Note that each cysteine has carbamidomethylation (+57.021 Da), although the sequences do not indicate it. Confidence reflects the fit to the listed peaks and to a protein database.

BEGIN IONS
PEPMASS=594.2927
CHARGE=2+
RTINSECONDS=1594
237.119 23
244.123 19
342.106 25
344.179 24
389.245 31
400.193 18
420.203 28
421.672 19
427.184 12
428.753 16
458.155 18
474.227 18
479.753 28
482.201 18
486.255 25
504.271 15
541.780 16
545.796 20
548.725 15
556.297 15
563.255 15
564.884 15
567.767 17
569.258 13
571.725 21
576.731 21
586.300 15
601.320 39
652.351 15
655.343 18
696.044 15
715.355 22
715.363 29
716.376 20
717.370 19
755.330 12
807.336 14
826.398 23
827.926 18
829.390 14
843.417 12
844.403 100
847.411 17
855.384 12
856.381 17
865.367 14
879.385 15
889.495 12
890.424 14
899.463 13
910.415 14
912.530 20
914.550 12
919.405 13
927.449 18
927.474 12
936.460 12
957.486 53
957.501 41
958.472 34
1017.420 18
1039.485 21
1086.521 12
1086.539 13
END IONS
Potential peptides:
1. TEIENPDLEK, 99%
Modified residues: none
Monoisotopic mass: 1186.5717 Da
Share of listed intensity explained: 28%
Backbone bonds with an ion: 7 of 9
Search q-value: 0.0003
Precursor neutral mass: 1186.571 Da
Stretches of unproven order: L8-K10
Ions assigned:
y3: 389.245
y4: 504.271
y5: 601.320
y6: 715.363
y7: 844.403
y8: 957.486
y9: 1086.539
b3: 344.179
y4-H2O: 486.255
y7-H2O: 826.398
b5-H2O: 569.258

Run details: Species: Candidatus Lokiarchaeum ossiferum. Experimental condition: material: formaldehyde-crosslinked cell lysate; treatment: anti-Lokiactin antibody pull-down; extract: immunoprecipitation, on-bead digest. The sample was digested using trypsin. Instrument of acquisition: timsTOF HT.